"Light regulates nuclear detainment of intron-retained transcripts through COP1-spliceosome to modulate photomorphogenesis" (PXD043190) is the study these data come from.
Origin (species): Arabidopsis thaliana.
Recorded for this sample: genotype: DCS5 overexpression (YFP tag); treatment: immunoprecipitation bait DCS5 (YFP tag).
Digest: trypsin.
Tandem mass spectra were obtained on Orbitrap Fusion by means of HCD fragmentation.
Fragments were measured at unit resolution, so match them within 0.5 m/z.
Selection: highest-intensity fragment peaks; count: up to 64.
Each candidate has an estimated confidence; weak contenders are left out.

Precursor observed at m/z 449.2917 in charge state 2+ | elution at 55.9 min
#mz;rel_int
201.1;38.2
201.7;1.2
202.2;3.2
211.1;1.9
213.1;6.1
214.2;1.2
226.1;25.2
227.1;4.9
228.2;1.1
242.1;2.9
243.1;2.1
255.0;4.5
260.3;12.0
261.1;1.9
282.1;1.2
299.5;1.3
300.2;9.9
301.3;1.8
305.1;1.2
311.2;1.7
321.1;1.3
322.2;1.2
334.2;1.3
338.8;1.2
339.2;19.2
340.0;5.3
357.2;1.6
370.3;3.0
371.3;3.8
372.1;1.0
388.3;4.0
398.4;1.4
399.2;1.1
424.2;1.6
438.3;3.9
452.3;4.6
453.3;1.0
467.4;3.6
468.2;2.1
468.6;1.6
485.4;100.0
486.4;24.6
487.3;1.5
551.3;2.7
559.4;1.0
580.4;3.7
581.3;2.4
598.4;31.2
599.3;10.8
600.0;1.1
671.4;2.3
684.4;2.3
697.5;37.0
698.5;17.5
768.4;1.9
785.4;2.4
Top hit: SLVLPQLK (0.99)
Error: -0.7 ppm
Matched intensity: 71%
Bond coverage: 5 of 7
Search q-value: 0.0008
Peptide ends: one end was not made by the enzyme
Residues the ladder does not order: S1-L2, L7-K8
Fragment assignments: 260.3 -> y(2); 388.3 -> y(3); 485.4 -> y(4); 598.4 -> y(5); 697.5 -> y(6); 201.1 -> b(2); 300.2 -> b(3); 242.1 -> y(2)-H2O; 370.3 -> y(3)-H2O; 371.3 -> y(3)-NH3; 467.4 -> y(4)-H2O; 580.4 -> y(5)-H2O; 372.1 -> y(3)-NH3 13C; 486.4 -> y(4) 13C; 599.3 -> y(5) 13C; 698.5 -> y(6) 13C